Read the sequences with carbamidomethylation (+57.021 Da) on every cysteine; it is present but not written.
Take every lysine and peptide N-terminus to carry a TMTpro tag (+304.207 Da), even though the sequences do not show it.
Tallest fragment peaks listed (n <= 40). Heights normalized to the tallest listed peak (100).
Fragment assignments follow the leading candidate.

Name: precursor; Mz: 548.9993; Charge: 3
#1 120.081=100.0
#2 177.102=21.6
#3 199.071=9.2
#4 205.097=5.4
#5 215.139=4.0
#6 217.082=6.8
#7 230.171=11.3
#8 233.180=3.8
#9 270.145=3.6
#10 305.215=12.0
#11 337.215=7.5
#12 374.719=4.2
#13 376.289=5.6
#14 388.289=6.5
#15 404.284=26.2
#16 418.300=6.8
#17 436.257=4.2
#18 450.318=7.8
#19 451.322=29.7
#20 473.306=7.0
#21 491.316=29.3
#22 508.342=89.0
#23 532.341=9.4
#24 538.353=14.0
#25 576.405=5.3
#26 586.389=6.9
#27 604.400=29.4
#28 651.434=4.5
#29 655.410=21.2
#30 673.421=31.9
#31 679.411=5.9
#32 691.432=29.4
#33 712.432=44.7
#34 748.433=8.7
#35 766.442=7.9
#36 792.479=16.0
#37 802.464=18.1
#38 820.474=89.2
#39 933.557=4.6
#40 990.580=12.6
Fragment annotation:
  120.081 imm(F)
  177.102 internal GF-CO
  199.071 internal SE-H2O
  205.097 internal GF
  217.082 internal SE
  305.215 tag ion
  376.289 a1
  404.284 b1
  451.322 y1
  473.306 b2-H2O
  491.316 b2
  508.342 y2
  576.405 a3
  586.389 b3-H2O
  604.400 b3
  655.410 y3
  673.421 b4-H2O
  691.432 b4
  712.432 y4
  792.479 a5
  802.464 b5-H2O
  820.474 b5
  933.557 b6
  990.580 b7
Peptide: VSLSEIGFGK (99%)
Precursor mass error: +1.0 ppm
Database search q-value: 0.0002
Protein: Cyclin-dependent kinase 16 (CDK16, Q00536)
Position in protein: 152-161
Stretches of unproven order: none

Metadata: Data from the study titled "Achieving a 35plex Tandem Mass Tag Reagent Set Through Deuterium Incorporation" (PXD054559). Sampled organism(s): Homo sapiens. The sample: material: cells. Digestion of the proteins employed trypsin. The fragmentation method was HCD.